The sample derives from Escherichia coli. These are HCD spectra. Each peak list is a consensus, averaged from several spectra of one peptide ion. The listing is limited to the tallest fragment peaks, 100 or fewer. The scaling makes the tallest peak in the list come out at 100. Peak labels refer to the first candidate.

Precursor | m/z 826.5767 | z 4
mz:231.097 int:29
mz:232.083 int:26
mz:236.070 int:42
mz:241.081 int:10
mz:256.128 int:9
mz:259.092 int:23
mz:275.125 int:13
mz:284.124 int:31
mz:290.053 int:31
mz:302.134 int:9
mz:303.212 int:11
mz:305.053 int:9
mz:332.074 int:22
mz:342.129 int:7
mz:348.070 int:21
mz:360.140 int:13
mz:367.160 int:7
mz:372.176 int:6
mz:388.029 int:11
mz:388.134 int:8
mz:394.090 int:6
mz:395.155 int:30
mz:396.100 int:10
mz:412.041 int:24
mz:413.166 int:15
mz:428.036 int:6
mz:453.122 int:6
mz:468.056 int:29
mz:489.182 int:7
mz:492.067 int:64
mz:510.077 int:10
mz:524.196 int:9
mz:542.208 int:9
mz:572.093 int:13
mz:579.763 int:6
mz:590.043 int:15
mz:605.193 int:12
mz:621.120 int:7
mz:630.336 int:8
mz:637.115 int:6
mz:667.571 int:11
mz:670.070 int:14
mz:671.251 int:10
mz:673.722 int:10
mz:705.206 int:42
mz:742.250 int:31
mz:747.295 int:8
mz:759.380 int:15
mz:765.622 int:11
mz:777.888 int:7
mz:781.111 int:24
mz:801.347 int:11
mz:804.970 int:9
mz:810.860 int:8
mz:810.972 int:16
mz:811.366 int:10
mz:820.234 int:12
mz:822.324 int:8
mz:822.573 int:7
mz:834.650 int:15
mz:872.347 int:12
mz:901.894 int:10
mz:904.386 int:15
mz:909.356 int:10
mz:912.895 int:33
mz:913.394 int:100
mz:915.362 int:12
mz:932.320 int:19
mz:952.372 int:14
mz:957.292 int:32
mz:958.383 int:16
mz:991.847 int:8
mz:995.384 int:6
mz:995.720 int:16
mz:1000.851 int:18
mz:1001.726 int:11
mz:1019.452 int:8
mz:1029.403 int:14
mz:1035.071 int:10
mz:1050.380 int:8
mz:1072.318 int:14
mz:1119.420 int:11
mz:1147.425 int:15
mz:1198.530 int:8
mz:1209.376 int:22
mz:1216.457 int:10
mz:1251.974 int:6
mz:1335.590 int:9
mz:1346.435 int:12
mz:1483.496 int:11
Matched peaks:
- y2 +C(cam)G, 236.070
- y3 +C(cam), 396.100
- y4 +G, 453.122
- y6 +HD, 705.206
- y7 +D, 820.234
- y8 +H, 957.292
- y9 +D, 1072.318
- y10 +H, 1209.376
- y10²⁺, 605.193
- y11 +H, 1346.435
- y11²⁺, 673.722
- y12 +H, 1483.496
- y12²⁺, 742.250
- y16²⁺, 932.320
- y17²⁺ +H, 1000.851
- y17³⁺, 667.571
- y18²⁺ +V, 1050.380
- y20²⁺ +GH, 1147.425
- y21³⁺ +H, 810.972
- y22³⁺ +A, 834.650
- y23³⁺ +L, 872.347
- y24³⁺ +E, 915.362
- y25³⁺ +E, 958.383
- y27³⁺ +TE, 1035.071
- b3 +EAT, 302.134
- y17-H2O²⁺, 991.847
- b3-H2O, 284.124
- b4-H2O, 413.166
- b5-H2O, 542.208
- b6-H2O, 671.251
- b17-H2O²⁺, 901.894
- prec-NH3⁴⁺, 822.324
- int. TEE-H2O, 342.129
- int. TEE, 360.140
- int. EEL, 372.176
- int. EEE, 388.134
- int. TEEE, 489.182
- prec-NH3⁴⁺ iso1, 822.573
Plausible peptides: {"EATEEELAHGHVHGAHDHHHDHDHDGC(cam)C(cam)G": 0.99}
PTMs: carbamidomethylation on C27 and carbamidomethylation on C28 | Share of listed intensity explained: 40% | Backbone bonds with an ion: 21 of 28 | Protein match: FKBP-type peptidyl-prolyl cis-trans isomerase SlyD (slyD, P0A9K9) | Protein positions: 141-169 | Protein's organism: Escherichia coli